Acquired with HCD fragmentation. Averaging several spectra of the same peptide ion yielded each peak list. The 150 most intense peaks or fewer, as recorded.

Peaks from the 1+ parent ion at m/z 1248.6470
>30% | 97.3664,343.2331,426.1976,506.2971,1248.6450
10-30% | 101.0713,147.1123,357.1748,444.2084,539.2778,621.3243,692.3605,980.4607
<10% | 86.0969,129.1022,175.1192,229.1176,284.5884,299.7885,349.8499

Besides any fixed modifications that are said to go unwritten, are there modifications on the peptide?
No, nothing to report.

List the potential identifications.
DLQSIADYPVK - confident, 99%

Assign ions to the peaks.
86.0969: imm. L/I
101.0713: imm. Q
129.1022: y1-H2O
147.1123: y1
229.1176: b2
343.2331: y3
357.1748: b3
444.2084: b4
506.2971: y4
539.2778: b5-H2O
621.3243: y5
692.3605: y6
1248.6450: precursor

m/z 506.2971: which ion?
m/z 506.2971 is y4: the last 4 residues (YPVK), charge 1+.

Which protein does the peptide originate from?
CDP-diacylglycerol--serine O-phosphatidyltransferase PssA (pssA, P23830), residues 420 to 430.

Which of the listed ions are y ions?
y1, y3, y4, y5 and y6.